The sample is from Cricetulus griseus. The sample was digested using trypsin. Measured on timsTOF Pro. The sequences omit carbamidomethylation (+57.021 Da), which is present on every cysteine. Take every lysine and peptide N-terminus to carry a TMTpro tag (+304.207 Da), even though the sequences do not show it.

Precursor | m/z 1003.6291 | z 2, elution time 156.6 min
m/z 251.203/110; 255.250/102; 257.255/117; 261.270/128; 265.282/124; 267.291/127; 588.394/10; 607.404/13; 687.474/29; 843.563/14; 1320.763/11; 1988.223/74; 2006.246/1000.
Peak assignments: y_3 at 607.404 | b_3 at 588.394 | b_4 at 687.474 | b_6 at 843.563 | p at 2006.246
Candidate: LGLVGVNLTLDGVK
Probability: 0.90
Mods: only the fixed ones
Formula: C79[13C]14H162N18[15N]4O25
Theoretical neutral mass: 2005.2433 Da
Intensity explained: 57%
Bonds covered: 4 of 13
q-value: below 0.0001
Observed mass: 2005.244 Da
Order not fixed by the main ion series: L1-L3, G5-V6, N7-D11, G12-K14